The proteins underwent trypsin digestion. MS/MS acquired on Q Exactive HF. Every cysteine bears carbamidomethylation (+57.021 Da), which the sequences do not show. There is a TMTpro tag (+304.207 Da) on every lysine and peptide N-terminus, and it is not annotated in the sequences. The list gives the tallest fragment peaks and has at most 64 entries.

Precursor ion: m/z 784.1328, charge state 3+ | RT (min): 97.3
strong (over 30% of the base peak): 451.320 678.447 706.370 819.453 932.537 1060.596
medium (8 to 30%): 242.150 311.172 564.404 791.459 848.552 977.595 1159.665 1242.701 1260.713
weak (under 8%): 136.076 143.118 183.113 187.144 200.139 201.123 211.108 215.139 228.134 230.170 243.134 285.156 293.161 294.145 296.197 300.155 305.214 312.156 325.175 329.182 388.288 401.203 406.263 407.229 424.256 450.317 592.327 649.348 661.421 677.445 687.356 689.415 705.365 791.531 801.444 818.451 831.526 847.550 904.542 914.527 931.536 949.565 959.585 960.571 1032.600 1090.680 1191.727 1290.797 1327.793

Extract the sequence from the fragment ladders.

The precursor sits at m/z 784.1328 with charge 3+, so the neutral mass is 2349.377 Da.

The y series goes from the C-terminus, and its starting value is water plus a proton (19.018):
y1 451.320: +432.302 = K(+304.21)
y2 564.404: +113.084 = L/I
y3 678.447: +114.043 = N
y4 791.531: +113.084 = L/I
y5 848.552: +57.021 = G
y6 977.595: +129.043 = E
y7 1090.680: +113.085 = L/I
y8 1191.727: +101.047 = T
y9 1290.797: +99.070 = V
From the end of the y ladder to the whole peptide (MH+): 1059.59 = an unread stretch

b series, N-terminal residue first, counted from a proton (1.007):
b1 406.263: +405.256 = T with the terminal +304.21
b(n) 592.327: +186.064 = maybe W, or A + D, or E + G; order not shown
b(n) 649.348: +57.021 = G
b(n) 706.370: +57.022 = G
b(n) 819.453: +113.083 = L/I
b(n) 932.537: +113.084 = L/I
b(n) 1060.596: +128.059 = Q
b(n) 1159.665: +99.069 = V
b(n) 1260.713: +101.048 = T

Result: T[gap 186.064]GGLLQVTLEGLNLK, incomplete where a mass is shown. Read L as L or I.

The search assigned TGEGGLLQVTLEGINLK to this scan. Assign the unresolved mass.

The gap of 186.064 is GE, calculated 186.064.
Its calculated mass is 2349.376 Da, and the precursor gives 2349.377.

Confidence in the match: confident
Labelled peaks: internal VT-18 = 183.113; internal TL-28 = 187.144; internal QV-28 = 200.139; internal VT = 201.123; internal TL = 215.139; internal QV = 228.134; internal LQ = 242.150; internal LE = 243.134; internal GIN = 285.156; internal LEG = 300.155; tag ion = 305.214; internal QVT-18 = 311.172; internal QVT = 329.182; internal TLEG = 401.203; b1 = 406.263; y1 = 451.320; y2 = 564.404; b3 = 592.327; b4 = 649.348; y3-17 = 661.421; y3 = 678.447; b5 = 706.370; a6 = 791.459; y4 = 791.531; b6-18 = 801.444; b6 = 819.453; y5-17 = 831.526; y5 = 848.552; a7 = 904.542; b7-18 = 914.527; b7 = 932.537; y6-18 = 959.585; y6-17 = 960.571; y6 = 977.595; a8 = 1032.600; b8 = 1060.596; y7 = 1090.680; b9 = 1159.665; y8 = 1191.727; b10-18 = 1242.701; b10 = 1260.713; y9 = 1290.797